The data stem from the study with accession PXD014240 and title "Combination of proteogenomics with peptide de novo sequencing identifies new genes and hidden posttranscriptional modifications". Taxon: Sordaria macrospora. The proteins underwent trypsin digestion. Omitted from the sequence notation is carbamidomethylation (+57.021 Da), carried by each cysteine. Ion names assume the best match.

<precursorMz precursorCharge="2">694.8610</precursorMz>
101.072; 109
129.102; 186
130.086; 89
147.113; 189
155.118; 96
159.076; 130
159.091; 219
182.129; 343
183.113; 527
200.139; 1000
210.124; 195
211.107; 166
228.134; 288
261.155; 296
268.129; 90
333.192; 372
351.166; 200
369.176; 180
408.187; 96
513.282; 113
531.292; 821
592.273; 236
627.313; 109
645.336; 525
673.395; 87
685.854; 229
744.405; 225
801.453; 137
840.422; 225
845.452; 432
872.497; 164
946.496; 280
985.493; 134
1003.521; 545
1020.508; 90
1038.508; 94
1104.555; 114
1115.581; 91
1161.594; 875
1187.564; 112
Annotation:
147.113 y1
333.192 y2
531.292 y4
645.336 y5
744.405 y6
845.452 y7
946.496 y8
1003.521 y9
1161.594 y11
228.134 b2
129.102 y1-H2O
130.086 y1-NH3
513.282 y4-H2O
210.124 b2-H2O
211.107 b2-NH3
268.129 b3-NH3
369.176 b4-NH3
627.313 b7-H2O
840.422 b9-H2O
101.072 a1
200.139 a2
685.854 precursor-H2O^2
159.076 internal GT
159.091 W immonium
Best match: QVGTGTTVNPTWK
Confidence: confident, 99%
Modifications: none
Formula: C61H97N17O20
Theoretical neutral mass: 1387.7096 Da
Explained intensity: 73%
Backbone bonds with an ion: 9 of 12
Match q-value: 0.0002
Protein: lytic cellulose monooxygenase (C4-dehydrogenating) (SMACR_01515, A0A8S8Z9X5)
Specificity: one end was not made by the enzyme